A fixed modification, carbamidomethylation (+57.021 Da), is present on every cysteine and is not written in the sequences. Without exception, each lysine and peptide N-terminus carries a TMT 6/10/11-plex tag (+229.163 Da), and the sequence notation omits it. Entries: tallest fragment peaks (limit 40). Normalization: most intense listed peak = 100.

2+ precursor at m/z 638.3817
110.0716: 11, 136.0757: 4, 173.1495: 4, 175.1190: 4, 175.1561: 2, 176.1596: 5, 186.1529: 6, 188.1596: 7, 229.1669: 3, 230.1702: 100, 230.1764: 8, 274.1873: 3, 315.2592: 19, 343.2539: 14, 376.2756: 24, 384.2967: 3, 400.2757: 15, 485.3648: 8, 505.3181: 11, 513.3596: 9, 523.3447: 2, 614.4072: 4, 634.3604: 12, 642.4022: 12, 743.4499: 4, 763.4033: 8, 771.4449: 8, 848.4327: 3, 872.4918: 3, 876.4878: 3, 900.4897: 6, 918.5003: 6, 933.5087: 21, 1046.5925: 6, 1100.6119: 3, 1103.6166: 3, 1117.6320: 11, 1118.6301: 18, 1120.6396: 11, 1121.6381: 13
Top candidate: IGLEEEK (99%)
Modified residues: only the fixed ones
Molecular formula: C51[13C]8H100N10[15N]2O18
Matched intensity: 67%
Backbone bonds with an ion: 6 of 6
Stretches of unproven order: none
Marked peaks: 230.1702 -> tag ion; 376.2756 -> y1; 933.5087 -> y6; 315.2592 -> a1; 400.2757 -> b2; 343.2539 -> b1; 634.3604 -> y3; 642.4022 -> b4; 505.3181 -> y2; 513.3596 -> b3; 771.4449 -> b5; 763.4033 -> y4; 485.3648 -> a3; 900.4897 -> b6; 743.4499 -> a5; 614.4072 -> a4; 876.4878 -> y5; 872.4918 -> a6

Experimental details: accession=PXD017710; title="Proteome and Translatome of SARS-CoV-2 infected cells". Organism(s): Homo sapiens. Conditions of this sample: run type: fraction series; material: cells; fraction: 2. Protein digestion was performed with trypsin. Acquired on Q Exactive HF with HCD.